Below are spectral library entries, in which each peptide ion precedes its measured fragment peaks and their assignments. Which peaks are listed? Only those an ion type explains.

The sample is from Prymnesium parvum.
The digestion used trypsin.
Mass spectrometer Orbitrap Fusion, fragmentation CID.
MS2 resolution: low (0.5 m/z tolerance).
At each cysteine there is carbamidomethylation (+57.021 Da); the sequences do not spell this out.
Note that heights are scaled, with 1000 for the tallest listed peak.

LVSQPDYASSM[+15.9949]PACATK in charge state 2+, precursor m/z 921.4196
319.2 (57) <y3>
410.2 (74) <b4-H2O>
428.2 (91) <b4>
479.3 (81) <y4>
640.4 (66) <b6>
647.3 (543) <y6>
707.8 (194) <y13^2+>
771.9 (24) <y14^2+>
794.4 (84) <y7>
795.4 (26) <y7 isotope>
803.4 (122) <b7>
804.5 (23) <b7 isotope>
815.3 (179) <y15^2+>
874.5 (101) <b8>
881.5 (139) <y8>
882.4 (43) <y8 isotope>
912.4 (52) <p-H2O^2+>
944.5 (25) <b9-NH3>
968.4 (345) <y9>
969.5 (71) <y9 isotope>
1039.6 (287) <y10>
1040.4 (75) <y10 isotope>
1048.5 (25) <b10>
1177.6 (68) <b11-H2O>
1195.5 (149) <b11>
1196.5 (47) <b11 isotope>
1202.6 (121) <y11>
1203.4 (25) <y11 isotope>
1317.4 (43) <y12>
1363.6 (32) <b13>
1396.6 (38) <y13-H2O>
1414.6 (1000) <y13>
1415.7 (560) <y13 isotope>
1523.7 (49) <b14>
1594.8 (36) <b15>
1629.7 (24) <y15>
Match confidence: 99%

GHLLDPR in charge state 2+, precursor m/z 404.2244
175.2 (26) <y1>
195.1 (22) <b2>
272.2 (1000) <y2>
308.2 (23) <b3>
387.2 (23) <y3>
395.2 (76) <p-H2O^2+>
519.3 (23) <b5-NH3>
536.3 (883) <b5>
Match confidence: 95%